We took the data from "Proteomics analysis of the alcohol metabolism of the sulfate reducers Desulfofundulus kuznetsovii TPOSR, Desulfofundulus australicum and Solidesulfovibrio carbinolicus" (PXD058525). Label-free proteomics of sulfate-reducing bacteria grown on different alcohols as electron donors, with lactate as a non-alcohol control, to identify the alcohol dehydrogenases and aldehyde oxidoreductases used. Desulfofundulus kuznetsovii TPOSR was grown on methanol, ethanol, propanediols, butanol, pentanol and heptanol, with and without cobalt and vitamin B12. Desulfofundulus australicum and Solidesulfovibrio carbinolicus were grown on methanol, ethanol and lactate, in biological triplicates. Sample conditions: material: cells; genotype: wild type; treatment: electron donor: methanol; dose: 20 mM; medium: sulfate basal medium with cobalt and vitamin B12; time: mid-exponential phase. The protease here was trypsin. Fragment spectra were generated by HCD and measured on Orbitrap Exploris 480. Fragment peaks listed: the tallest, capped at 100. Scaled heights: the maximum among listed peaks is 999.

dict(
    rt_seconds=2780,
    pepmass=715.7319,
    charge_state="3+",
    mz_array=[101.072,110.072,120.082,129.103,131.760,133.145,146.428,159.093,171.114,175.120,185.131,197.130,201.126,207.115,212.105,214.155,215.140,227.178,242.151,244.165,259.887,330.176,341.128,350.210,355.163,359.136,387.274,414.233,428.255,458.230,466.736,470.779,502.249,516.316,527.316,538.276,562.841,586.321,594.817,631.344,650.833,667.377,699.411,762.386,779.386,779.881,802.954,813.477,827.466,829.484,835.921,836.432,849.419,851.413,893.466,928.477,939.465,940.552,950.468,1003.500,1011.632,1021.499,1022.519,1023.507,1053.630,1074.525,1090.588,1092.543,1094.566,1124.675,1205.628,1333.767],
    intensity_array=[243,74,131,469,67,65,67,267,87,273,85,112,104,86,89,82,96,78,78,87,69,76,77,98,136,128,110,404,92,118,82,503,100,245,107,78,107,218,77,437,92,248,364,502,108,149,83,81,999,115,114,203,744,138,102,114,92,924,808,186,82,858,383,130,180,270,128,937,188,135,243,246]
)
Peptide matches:
1) KIDATGLQLLAATSMDELVR (confidence 99%)
Mods: none | Elemental formula: C92H161N25O31S | Theoretical neutral mass: 2144.1511 Da | Cleavages seen: 14 of 19 | Protein match: ATPase (C3Y92_05965, A0A4P6HI36) | Observed mass: 2144.174 Da
Peak identities:
827.466  b8+
1092.543  y10+
940.552  b9+
1021.499  y9+
950.468  y8+
849.419  y7+
470.779  b9++
762.386  y6+
631.344  y5+
414.233  b8++
699.411  b7+
175.120  y1+
1074.525  y10-H2O+
516.316  y4+
101.072  immonium Q
1205.628  y11+
586.321  b6+
1003.500  y9-H2O+
1053.630  b10+
1124.675  b11+
387.274  y3+
562.841  b11++
527.316  b10++
502.249  y9-H2O++
350.210  b7++
428.255  b4+
171.114  internal GL
185.131  internal LA
214.155  internal LQ-CO
466.736  y8-H2O++
242.151  internal LQ
227.178  internal LL